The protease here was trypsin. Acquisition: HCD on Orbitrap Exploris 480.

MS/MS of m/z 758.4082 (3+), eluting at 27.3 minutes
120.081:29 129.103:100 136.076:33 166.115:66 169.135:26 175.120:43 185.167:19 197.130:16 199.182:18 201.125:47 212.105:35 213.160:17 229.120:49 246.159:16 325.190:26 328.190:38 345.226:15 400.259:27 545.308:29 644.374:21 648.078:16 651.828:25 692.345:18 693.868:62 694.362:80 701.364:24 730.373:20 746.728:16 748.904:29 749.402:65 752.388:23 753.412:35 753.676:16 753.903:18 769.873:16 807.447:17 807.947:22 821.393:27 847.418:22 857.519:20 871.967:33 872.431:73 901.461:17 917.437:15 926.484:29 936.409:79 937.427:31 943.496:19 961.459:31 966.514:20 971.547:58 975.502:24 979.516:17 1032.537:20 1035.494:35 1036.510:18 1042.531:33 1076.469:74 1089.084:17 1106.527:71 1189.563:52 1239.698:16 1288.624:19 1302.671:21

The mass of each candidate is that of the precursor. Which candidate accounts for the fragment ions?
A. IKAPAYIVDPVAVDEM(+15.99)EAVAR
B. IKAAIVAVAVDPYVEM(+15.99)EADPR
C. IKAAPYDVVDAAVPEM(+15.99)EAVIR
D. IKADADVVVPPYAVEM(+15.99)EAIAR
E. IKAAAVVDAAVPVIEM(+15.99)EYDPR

A = IKAPAYIVDPVAVDEM(+15.99)EAVAR.

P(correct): 0.99
Peaks accounted for:
* 136.076 = immonium Y
* 175.120 = y_1
* 197.130 = b_4-NH3^2
* 246.159 = y_2
* 328.190 = internal IVD
* 345.226 = y_3
* 545.308 = y_5
* 644.374 = b_6
* 651.828 = y_12^2
* 692.345 = y_6
* 752.388 = precursor-H2O^3
* 821.393 = y_7
* 936.409 = y_8
* 971.547 = b_9
* 1035.494 = y_9
* 1042.531 = y_10-CH4SO
* 1106.527 = y_10
* 1302.671 = y_12